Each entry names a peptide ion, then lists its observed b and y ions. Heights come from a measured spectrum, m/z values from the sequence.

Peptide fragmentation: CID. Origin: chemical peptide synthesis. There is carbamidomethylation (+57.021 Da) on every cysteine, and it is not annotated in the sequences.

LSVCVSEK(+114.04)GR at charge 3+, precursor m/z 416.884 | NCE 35
175.119 3% = y(1)+
201.123 22% = b(2)+
232.140 12% = y(2)+
237.643 2% = y(3)++
300.192 1% = b(3)+
302.164 3% = y(4)++
345.680 15% = y(5)++
395.214 9% = y(6)++
460.222 5% = b(4)+
474.278 11% = y(3)+
475.230 28% = y(7)++
509.255 7% = b(8)++
524.764 100% = y(8)++
537.766 2% = b(9)++
559.291 16% = b(5)+
568.280 91% = y(9)++
603.321 9% = y(4)+
646.323 1% = b(6)+
690.353 14% = y(5)+
789.421 7% = y(6)+

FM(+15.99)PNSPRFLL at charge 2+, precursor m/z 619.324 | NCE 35
295.111 29% = b(2)+
472.272 19% = y(8)++
506.207 1% = b(4)+
545.789 4% = y(9)++
553.776 15% = b(9)++
593.239 3% = b(5)+
645.408 5% = y(5)+
732.440 2% = y(6)+
846.393 2% = b(7)+
943.536 100% = y(8)+

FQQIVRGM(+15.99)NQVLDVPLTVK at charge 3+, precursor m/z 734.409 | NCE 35
276.134 10% = b(2)+
386.727 4% = b(6)++
404.193 6% = b(3)+
442.776 2% = y(8)++
460.313 1% = y(4)+
488.755 2% = b(8)++
517.277 5% = b(4)+
545.777 6% = b(9)++
556.340 2% = y(10)++
557.366 16% = y(5)+
609.806 33% = b(10)++
613.361 4% = y(11)++
616.345 6% = b(5)+
656.434 11% = y(6)+
659.340 66% = b(11)++
686.879 3% = y(12)++
715.390 27% = y(13)++
771.461 30% = y(7)+
772.446 13% = b(6)+
773.396 14% = b(13)++
793.440 12% = y(14)++
822.930 8% = b(14)++
829.468 3% = b(7)+
842.974 28% = y(15)++
871.456 1% = b(15)++
884.545 68% = y(8)+
899.516 30% = y(16)++
927.998 3% = b(16)++
963.546 100% = y(17)++
976.503 5% = b(8)+
978.522 2% = b(17)++
983.614 22% = y(9)+
1028.056 2% = b(18)++
1090.546 2% = b(9)+
1111.672 2% = y(10)+
1225.715 2% = y(11)+